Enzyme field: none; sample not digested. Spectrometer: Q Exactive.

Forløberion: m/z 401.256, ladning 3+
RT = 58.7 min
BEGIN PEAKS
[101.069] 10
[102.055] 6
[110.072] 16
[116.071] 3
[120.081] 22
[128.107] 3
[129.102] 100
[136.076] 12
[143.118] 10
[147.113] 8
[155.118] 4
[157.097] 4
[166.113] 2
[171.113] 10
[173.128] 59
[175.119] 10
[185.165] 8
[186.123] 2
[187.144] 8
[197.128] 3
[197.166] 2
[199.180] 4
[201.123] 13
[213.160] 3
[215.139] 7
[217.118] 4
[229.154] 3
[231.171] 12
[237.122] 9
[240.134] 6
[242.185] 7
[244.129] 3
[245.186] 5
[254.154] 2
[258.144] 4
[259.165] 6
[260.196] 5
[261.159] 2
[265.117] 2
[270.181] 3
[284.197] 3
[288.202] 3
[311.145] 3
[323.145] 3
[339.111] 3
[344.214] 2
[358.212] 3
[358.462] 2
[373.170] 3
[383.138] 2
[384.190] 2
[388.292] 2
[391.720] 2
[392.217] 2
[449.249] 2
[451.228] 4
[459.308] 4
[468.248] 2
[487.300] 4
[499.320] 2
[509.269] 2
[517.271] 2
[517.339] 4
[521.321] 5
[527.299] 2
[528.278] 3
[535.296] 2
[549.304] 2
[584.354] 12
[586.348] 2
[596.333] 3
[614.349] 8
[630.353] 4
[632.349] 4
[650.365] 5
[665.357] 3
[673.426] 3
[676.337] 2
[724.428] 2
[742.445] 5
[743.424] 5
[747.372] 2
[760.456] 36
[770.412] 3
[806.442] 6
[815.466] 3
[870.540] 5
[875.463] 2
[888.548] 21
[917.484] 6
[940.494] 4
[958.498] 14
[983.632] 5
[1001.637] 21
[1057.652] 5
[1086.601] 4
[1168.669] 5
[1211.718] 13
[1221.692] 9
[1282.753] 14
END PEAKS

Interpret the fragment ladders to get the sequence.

For precursor m/z 401.256 and charge 3+: neutral mass 1200.746 Da.

Reading the y ions from the C-terminus, with water plus a proton (19.018) as the start:
y1 147.113: +128.095 = K
y2 260.196: +113.083 = L/I
y3 388.292: +128.096 = K
y4 517.339: +129.047 = E
y? 673.426: +156.087 = possibly R, or G + V (order not shown)
y? 760.456: +87.030 = S
y? 888.548: +128.092 = K
y? 1001.637: +113.089 = L/I
From the last y ion to the intact peptide (MH+): 200.12 = possibly L/I + S, or T + V (order not shown)

For the b series, read from the N-terminus and start from a proton (1.007):
b2 201.123: +200.116 = possibly L/I + S, or T + V (order not shown)
b? 586.348: +385.225 = a stretch of undetermined residues

Joining the ladders at b 586.348 and y 673.426: 57.01 = G
Joining the ladders at b 586.348 and y 517.339: 99.07 = V

That gives [gap 200.116]LKSGVEKLK; these steps do not settle the rest. I and L are not distinguished.

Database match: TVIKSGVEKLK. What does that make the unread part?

- TV: calculated 200.116, observed 200.116
Whole peptide: calculated 1200.744 Da, measured 1200.746.

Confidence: 0.99
Explained peaks: y1 147.113 | y2 260.196 | y3 388.292 | y4 517.339 | y6 673.426 | y7 760.456 | y8 888.548 | y9 1001.637 | b2 201.123 | b6 586.348 | y1-H2O 129.102 | y2-H2O 242.185 | y4-H2O 499.320 | y7-H2O 742.445 | y7-NH3 743.424 | y8-H2O 870.540 | y9-H2O 983.632 | a2 173.128 | internal SGV 244.129 | internal SGVE 373.170 | Imm-E 102.055